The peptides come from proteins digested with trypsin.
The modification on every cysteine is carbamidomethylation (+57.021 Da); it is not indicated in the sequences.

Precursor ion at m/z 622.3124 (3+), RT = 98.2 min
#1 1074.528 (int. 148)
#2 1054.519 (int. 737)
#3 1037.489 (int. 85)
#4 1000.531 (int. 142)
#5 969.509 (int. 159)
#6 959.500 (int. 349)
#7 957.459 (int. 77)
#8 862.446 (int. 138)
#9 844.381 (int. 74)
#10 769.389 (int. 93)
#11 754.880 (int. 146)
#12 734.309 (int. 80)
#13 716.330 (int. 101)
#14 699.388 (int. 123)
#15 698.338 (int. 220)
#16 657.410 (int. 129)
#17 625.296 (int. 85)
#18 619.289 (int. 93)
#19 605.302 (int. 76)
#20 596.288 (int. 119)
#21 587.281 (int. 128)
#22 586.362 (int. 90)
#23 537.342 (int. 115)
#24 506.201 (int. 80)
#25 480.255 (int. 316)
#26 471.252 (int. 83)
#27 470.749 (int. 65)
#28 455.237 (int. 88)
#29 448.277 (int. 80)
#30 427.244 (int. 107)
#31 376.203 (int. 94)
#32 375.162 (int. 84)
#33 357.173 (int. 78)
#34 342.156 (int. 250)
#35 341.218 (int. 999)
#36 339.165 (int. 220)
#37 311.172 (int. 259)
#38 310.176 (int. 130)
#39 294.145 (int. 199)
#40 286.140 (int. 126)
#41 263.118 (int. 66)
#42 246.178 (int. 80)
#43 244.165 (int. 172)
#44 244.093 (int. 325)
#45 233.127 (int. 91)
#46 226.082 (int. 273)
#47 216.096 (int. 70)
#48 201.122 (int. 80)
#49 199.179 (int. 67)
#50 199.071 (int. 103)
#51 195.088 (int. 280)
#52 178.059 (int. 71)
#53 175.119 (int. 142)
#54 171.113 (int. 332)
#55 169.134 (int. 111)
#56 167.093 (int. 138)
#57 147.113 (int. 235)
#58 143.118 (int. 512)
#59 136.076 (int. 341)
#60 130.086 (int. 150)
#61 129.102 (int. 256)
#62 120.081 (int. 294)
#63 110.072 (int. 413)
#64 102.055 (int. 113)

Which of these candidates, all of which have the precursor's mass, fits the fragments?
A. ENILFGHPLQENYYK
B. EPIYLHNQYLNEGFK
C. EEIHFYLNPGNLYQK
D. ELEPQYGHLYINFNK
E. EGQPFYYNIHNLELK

The answer is A, ENILFGHPLQENYYK. Matched b and y ions per candidate: 13 for A, 3 for B, 1 for C, 1 for D and 2 for E.

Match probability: 99%
Peak annotations: 102.055 (a1), 110.072 (imm H), 120.081 (imm F), 129.102 (y1-H2O), 130.086 (y1-NH3), 136.076 (imm Y), 147.113 (y1), 167.093 (internal-GH-CO), 195.088 (internal-GH), 216.096 (a2), 226.082 (b2-H2O), 244.093 (b2), 294.145 (y4(2+)), 310.176 (y2), 339.165 (b3-H2O), 342.156 (internal-FGH), 357.173 (b3), 455.237 (internal-LFGH), 587.281 (y4), 596.288 (y9(2+)), 698.338 (y11(2+)), 716.330 (y5), 754.880 (y12(2+)), 844.381 (y6), 957.459 (y7), 1037.489 (y8-NH3), 1054.519 (y8)
Likely interfering peptide: GLDPYNMLPPK (2+, m/z 622.82): 171.113 (b2), 244.165 (y2), 286.140 (b3), 341.218 (y3), 699.388 (y6), 862.446 (y7), 959.500 (y8), 1074.528 (y9)